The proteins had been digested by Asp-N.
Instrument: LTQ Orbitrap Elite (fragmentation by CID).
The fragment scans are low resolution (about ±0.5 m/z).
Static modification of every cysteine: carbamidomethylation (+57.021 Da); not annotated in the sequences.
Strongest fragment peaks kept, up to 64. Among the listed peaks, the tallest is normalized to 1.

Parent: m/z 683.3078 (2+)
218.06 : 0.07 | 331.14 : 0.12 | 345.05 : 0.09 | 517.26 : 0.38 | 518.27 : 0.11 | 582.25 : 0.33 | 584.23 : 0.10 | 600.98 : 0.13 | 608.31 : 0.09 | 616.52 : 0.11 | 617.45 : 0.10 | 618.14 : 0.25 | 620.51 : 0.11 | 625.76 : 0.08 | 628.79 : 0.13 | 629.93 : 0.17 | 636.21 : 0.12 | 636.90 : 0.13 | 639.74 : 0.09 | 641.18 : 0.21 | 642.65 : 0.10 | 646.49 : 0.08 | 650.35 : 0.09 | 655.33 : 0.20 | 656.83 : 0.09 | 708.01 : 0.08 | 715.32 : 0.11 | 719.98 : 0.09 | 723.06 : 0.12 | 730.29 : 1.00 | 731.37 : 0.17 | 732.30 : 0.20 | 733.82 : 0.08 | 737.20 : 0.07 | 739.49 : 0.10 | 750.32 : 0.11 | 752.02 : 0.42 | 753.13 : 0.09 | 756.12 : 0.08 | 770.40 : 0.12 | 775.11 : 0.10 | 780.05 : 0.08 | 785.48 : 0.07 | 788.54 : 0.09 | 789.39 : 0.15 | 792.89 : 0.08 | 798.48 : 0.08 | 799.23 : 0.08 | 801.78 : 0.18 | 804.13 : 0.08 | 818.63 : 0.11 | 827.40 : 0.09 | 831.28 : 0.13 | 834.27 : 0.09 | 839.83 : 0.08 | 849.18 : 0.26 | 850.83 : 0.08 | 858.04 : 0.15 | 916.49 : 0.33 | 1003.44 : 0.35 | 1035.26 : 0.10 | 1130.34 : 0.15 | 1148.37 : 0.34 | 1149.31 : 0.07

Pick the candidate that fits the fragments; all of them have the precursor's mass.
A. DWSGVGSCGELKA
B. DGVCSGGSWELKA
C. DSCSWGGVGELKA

The peptide is DSCSWGGVGELKA (C). Count of matched b and y ions: 7 for A, 8 for B and 14 for C.

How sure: very strong
Interpreted peaks:
218.06 → y2
331.14 → y3
517.26 → y5
730.29 → y8
916.49 → y9
1003.44 → y10
582.25 → y11 2+
625.76 → y12 2+
636.21 → b5
849.18 → b8
1035.26 → b10
1148.37 → b11
655.33 → y7-H2O
345.05 → b3-H2O
618.14 → b5-H2O
831.28 → b8-H2O
1130.34 → b11-H2O
518.27 → y5 isotope
731.37 → y8 isotope
1149.31 → b11 isotope